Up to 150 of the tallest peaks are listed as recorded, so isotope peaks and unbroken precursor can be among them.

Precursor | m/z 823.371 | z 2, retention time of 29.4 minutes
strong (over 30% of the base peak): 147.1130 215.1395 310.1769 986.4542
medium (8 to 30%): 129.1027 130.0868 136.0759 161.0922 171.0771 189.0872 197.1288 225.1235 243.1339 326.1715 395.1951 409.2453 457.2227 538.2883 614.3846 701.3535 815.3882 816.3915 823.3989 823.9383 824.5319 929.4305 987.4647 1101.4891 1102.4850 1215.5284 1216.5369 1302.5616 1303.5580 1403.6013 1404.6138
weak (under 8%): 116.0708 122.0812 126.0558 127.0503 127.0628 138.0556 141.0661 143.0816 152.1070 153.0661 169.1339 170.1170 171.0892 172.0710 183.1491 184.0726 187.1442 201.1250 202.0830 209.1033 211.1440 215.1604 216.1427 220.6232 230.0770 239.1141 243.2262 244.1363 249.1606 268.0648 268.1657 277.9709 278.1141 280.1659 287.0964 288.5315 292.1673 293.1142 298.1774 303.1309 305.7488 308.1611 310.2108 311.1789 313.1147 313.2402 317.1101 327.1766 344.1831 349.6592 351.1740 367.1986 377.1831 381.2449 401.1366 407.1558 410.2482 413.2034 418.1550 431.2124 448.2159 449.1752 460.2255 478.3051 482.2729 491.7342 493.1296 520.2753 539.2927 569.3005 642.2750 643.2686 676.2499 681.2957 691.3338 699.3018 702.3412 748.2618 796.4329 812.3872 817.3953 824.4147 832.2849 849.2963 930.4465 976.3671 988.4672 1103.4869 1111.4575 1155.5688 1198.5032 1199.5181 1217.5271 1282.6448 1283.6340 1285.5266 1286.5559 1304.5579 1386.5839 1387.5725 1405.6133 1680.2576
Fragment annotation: a2 at 215.14, y2 at 310.18, y8 at 986.45, y1 at 147.11, y11 at 1302.56, b2 at 243.13, b3-H2O at 326.17, y3 at 409.25, y9 at 1101.49, y4 at 538.29, y8 isotope at 987.46, y10 at 1215.53, y11 isotope at 1303.56, b2-H2O at 225.12, y9 isotope at 1102.49, y12 at 1403.60, y12 isotope at 1404.61, imm(Y) at 136.08, y5 at 701.35, y1-H2O at 129.10, y6 at 815.39, y10 isotope at 1216.54, y1-NH3 at 130.09, y7 at 929.43, int. TS-H2O at 171.08, y6 isotope at 816.39, int. TS-CO at 161.09, int. TS at 189.09, y2 isotope at 311.18, y4 isotope at 539.29, y10-NH3 at 1198.50, y11-NH3 at 1285.53, a2 isotope at 216.14, int. SN at 202.08, y2-H2O at 292.17, int. SND at 317.11, y12-NH3 at 1386.58, y9 2nd isotope at 1103.49, b3 at 344.18, y12 2nd isotope at 1405.61, y11 2nd isotope at 1304.56, b4-H2O at 413.20, int. TSND at 418.16, int. NYE at 407.16, y3 isotope at 410.25, b6-H2O at 642.28, y8 2nd isotope at 988.47, int. ND at 230.08, b7-H2O at 699.30, int. SN-H2O at 184.07, int. NY at 278.11, b6-NH3 at 643.27, y4-H2O at 520.28, b2 isotope at 244.14, y6 2nd isotope at 817.40, b3-H2O isotope at 327.18, int. YE at 293.11, int. TSN at 303.13, b4 at 431.21, int. GNNY at 449.18, int. NDG at 287.10, int. GN at 172.07
Assignment: ELTSNDGNNYEVYK
Match confidence: 99%
Other possibilities: none close
Monoisotopic mass: 1644.7267 Da
Intensity explained: 71%
Neutral mass: 1644.727 Da
Order not shown by the fragments: E1-L2

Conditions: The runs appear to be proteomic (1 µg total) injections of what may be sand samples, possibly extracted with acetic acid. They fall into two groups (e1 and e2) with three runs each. Protease used: trypsin. Dissociation method: HCD.